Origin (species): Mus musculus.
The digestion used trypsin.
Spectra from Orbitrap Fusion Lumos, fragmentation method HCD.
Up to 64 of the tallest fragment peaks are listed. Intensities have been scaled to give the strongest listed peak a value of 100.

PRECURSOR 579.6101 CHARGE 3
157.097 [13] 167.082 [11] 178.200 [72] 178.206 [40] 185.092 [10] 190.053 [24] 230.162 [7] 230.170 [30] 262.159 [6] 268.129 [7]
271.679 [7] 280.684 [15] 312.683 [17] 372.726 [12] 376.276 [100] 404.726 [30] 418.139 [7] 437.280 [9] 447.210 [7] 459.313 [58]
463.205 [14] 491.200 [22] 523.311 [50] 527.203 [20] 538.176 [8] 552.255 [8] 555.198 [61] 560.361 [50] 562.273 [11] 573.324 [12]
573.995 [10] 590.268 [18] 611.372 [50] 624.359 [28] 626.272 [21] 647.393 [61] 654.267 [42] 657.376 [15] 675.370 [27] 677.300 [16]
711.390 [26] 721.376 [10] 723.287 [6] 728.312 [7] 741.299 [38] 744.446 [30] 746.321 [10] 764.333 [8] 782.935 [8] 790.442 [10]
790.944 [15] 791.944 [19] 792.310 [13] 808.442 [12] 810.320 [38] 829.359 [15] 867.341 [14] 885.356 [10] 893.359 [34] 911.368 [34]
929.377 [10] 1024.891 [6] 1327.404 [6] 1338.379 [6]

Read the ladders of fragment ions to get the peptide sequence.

The 3+ precursor at m/z 579.6101 corresponds to a neutral mass of 1735.808 Da.

In the y series, reading runs from the C-terminus and begins at water plus a proton (19.018):
y1 376.276: +357.258 = K(+229.16)
y2 523.311: +147.035 = M(+15.99)
y3 624.359: +101.048 = T
y4 711.390: +87.031 = S
y5 808.442: +97.052 = P
Interval from the last y ion to the full peptide (MH+): 928.37 = a gap, not read here

b ladder, read from the N-terminal end, beginning with a proton (1.007):
b1 190.053: +189.046 = M(+15.99) with the terminal +42.01
b3 418.139: +228.086 = maybe M + P, or N + N; order not shown
b4 555.198: +137.059 = H
b5 654.267: +99.069 = V
b6 741.299: +87.032 = S
b8 929.377: +188.078 = maybe G + M, or S + T; order not shown

Putting the steps together: [+42.0106]-M[+15.9949]{228.086}HVS{188.078}PSTM[+15.9949]K[+229.1629]. This is not a full sequence.

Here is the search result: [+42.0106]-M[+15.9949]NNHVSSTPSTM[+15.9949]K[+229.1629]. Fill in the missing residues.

228.086 = NN (calculated 228.086)
188.078 = ST (calculated 188.080)
Whole peptide: calculated 1735.807 Da, measured 1735.808.

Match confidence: 99%
Labelled peaks: y1 = 376.276, y2 = 523.311, y2++ = 262.159, y3 = 624.359, y3++ = 312.683, y4 = 711.390, y5 = 808.442, y5++ = 404.726, b1 = 190.053, b3 = 418.139, b4 = 555.198, b5 = 654.267, b6 = 741.299, b8 = 929.377, y2-CH4SO = 459.313, y2-CH4SO++ = 230.162, y3-CH4SO = 560.361, y3-CH4SO++ = 280.684, y4-CH4SO = 647.393, y5-CH4SO = 744.446, y5-CH4SO++ = 372.726, b4-CH4SO = 491.200, b4-NH3 = 538.176, b5-CH4SO = 590.268, b6-CH4SO = 677.300, b6-H2O = 723.287, b7-CH4SO = 764.333, b7-H2O = 810.320, b8-H2O = 911.368, a4 = 527.203, a5 = 626.272, cleaved tag = 230.170